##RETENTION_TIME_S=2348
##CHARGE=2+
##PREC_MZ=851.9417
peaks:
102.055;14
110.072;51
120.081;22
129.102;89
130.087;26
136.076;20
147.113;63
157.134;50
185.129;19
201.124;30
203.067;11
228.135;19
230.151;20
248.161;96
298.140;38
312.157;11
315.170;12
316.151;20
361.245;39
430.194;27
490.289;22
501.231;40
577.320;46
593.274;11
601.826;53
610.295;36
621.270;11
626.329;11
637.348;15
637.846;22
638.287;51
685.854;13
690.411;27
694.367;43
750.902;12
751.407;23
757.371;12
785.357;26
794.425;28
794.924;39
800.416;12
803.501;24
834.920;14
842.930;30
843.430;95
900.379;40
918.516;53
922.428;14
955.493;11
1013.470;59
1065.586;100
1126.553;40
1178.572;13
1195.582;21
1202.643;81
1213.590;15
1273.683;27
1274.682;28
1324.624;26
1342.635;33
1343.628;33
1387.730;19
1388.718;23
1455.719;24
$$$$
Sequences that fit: {"DSINAHFDILSELTK": 0.99}
PTMs: none; Formula: C75H119N19O26; Calculated mass: 1701.8574 Da; Intensity explained: 87%; Bond coverage: 14 of 14; Taxon: Methanococcus maripaludis; Order not fixed by the main ion series: none
Annotation:
102.055,imm. E
110.072,imm. H
120.081,imm. F
129.102,y(1)-H2O+
130.087,y(1)-NH3+
147.113,y(1)+
201.124,int. SI
203.067,b(2)+
228.135,int. IN
230.151,y(2)-H2O+
248.161,y(2)+
298.140,b(3)-H2O+
315.170,int. SIN
316.151,b(3)+
361.245,y(3)+
430.194,b(4)+
490.289,y(4)+
501.231,b(5)+
577.320,y(5)+
601.826,y(10)++
610.295,a(6)+
621.270,b(6)-NH3+
637.348,y(11)++
637.846,y(11)++ M+1
638.287,b(6)+
685.854,y(12)-NH3++
690.411,y(6)+
694.367,y(12)++
750.902,y(13)++
785.357,b(7)+
794.425,y(14)++
794.924,y(14)++ M+1
842.930,p-H2O++
843.430,p-NH3++
900.379,b(8)+
918.516,y(8)+
1013.470,b(9)+
1065.586,y(9)+
1126.553,b(10)+
1195.582,b(11)-H2O+
1202.643,y(10)+
1213.590,b(11)+
1273.683,y(11)+
1274.682,y(11)+ M+1
1324.624,b(12)-H2O+
1342.635,b(12)+
1343.628,b(12)+ M+1
1387.730,y(12)+
1455.719,b(13)+

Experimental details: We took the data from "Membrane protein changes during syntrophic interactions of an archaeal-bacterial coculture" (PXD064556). Organisms in this study: Nitratidesulfovibrio vulgaris str. Hildenborough and Methanococcus maripaludis S2. Sample details: treatment: monoculture; material: whole cells; medium: CCMA medium, anaerobic, 37 °C; time: stationary phase. Enzyme used for proteolysis: trypsin. Instrument: Orbitrap Exploris 480, HCD.